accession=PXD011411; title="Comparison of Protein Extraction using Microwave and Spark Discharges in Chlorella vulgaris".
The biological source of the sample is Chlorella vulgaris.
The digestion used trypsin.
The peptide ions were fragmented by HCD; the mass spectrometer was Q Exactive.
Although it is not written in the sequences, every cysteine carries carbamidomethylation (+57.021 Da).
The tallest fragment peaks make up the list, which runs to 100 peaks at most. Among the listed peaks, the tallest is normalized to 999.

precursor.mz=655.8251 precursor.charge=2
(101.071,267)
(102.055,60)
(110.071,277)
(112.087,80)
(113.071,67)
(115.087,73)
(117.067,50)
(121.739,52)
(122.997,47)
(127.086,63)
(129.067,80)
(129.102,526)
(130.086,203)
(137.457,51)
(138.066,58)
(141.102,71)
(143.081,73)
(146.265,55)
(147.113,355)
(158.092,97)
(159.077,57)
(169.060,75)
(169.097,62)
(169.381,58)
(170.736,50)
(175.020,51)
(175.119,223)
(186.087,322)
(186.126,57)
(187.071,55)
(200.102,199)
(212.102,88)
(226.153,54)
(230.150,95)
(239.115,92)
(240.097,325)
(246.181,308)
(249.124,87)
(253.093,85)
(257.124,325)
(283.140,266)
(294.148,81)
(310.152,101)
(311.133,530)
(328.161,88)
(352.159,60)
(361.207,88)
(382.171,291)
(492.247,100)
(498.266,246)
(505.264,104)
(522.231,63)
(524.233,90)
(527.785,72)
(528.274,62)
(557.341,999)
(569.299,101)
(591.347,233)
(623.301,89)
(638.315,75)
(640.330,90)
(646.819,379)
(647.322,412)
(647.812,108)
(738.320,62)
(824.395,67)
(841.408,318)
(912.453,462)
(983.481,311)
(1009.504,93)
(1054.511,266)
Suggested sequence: QGAAAASNAAHDVK [0.99]
PTMs: none | Elemental formula: C53H87N19O20 | Matched intensity: 67% | Cleavages seen: 11 of 13 | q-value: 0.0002 | Protein: Uncharacterized protein (D9Q98_001403, A0A9D4U1S6) | Order not fixed by the main ion series: Q1-G2, S7-N8
Identified fragments:
y1 147.113
y2 246.181
y3 361.207
y4 498.266
y5 569.299
y6 640.330
y8 841.408
y9 912.453
y10 983.481
y10^2 492.247
y11 1054.511
b2 186.087
b3 257.124
b4 328.161
y1-H2O 129.102
y1-NH3 130.086
y8-NH3 824.395
b2-NH3 169.060
b3-H2O 239.115
b3-NH3 240.097
b4-H2O 310.152
b4-NH3 311.133
b5-NH3 382.171
b12-H2O^2 524.233
a1 101.071
a2 158.092
p-H2O^2 646.819
int(AA-CO) 115.087
int(GA) 129.067
int(AA) 143.081
int(AS) 159.077
int(GAA) 200.102
int(HD) 253.093
int(HDV) 352.159
imm(H) 110.071
p-H2O^2 13C 647.322